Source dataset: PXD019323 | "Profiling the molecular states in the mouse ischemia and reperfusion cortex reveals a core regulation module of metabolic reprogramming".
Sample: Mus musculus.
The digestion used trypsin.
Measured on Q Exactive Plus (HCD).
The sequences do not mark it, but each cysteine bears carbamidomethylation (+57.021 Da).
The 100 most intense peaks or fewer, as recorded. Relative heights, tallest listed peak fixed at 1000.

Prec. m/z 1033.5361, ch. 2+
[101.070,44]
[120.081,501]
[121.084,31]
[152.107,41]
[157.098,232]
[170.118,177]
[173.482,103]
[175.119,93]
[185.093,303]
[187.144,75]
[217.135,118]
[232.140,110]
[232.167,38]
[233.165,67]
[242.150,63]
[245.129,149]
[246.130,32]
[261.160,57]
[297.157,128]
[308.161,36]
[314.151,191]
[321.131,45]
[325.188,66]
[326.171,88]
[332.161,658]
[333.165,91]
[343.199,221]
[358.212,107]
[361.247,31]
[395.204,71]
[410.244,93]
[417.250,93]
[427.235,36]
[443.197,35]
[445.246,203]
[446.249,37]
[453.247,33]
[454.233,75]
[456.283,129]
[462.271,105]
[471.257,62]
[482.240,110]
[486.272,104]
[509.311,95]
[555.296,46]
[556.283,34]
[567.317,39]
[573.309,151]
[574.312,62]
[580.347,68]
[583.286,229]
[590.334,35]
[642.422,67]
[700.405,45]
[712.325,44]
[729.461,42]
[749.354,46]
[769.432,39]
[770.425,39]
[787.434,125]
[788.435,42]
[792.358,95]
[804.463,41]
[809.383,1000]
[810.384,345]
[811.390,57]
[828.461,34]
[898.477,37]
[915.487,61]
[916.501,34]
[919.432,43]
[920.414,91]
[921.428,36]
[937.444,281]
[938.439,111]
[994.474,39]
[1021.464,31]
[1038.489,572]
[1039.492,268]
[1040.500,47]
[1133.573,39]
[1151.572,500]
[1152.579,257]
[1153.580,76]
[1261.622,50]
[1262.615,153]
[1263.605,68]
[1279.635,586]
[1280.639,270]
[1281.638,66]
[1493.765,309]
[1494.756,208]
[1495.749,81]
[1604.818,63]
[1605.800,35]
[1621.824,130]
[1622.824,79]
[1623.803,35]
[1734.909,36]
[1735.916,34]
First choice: SPFLQK(hib)QLTQPETSYGR
Reliability: fairly confident
Modifications: hydroxyisobutyrylation on K6; Theoretical neutral mass: 2065.0480 Da; Precursor error: +4.7 ppm; Explained intensity: 84%; Bond coverage: 15 of 16; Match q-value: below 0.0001; Protein: Drebrin-like protein (Dbnl, Q62418); Position in protein: 291-307; Order taken from the database: S1-P2
Interpreted peaks: 175.119 -> y1+, 232.140 -> y2+, 395.204 -> y3+, 482.240 -> y4+, 583.286 -> y5+, 712.325 -> y6+, 809.383 -> y7+, 937.444 -> y8+, 1038.489 -> y9+, 1151.572 -> y10+, 1279.635 -> y11+, 1493.765 -> y12+, 1621.824 -> y13+, 1734.909 -> y14+, 185.093 -> b2+, 332.161 -> b3+, 445.246 -> b4+, 573.309 -> b5+, 787.434 -> b6+, 915.487 -> b7+, 792.358 -> y7-NH3+, 919.432 -> y8-H2O+, 920.414 -> y8-NH3+, 1021.464 -> y9-NH3+, 1133.573 -> y10-H2O+, 1261.622 -> y11-H2O+, 1262.615 -> y11-NH3+, 314.151 -> b3-H2O+, 427.235 -> b4-H2O+, 555.296 -> b5-H2O+, 556.283 -> b5-NH3+, 769.432 -> b6-H2O+, 898.477 -> b7-NH3+, 157.098 -> a2+, 417.250 -> a4+, 217.135 -> int. PF-CO, 233.165 -> int. FL-CO, 242.150 -> int. LQ, 245.129 -> int. PF, 261.160 -> int. FL, 343.199 -> int. QK(hib), 358.212 -> int. PFL, 456.283 -> int. LQK(hib), 471.257 -> int. QK(hib)Q, 486.272 -> int. PFLQ, 700.405 -> int. PFLQK(hib), 828.461 -> int. PFLQK(hib)Q, 101.070 -> immonium Q, 120.081 -> immonium F, 121.084 -> immonium F isotope, 246.130 -> int. PF isotope, 333.165 -> b3+ isotope, 446.249 -> b4+ isotope, 574.312 -> b5+ isotope, 788.435 -> b6+ isotope, 810.384 -> y7+ isotope, 811.390 -> y7+ 2nd isotope, 1039.492 -> y9+ isotope, 1040.500 -> y9+ 2nd isotope, 1152.579 -> y10+ isotope, 1153.580 -> y10+ 2nd isotope, 1280.639 -> y11+ isotope, 1281.638 -> y11+ 2nd isotope, 1494.756 -> y12+ isotope, 1495.749 -> y12+ 2nd isotope, 1622.824 -> y13+ isotope, 1735.916 -> y14+ isotope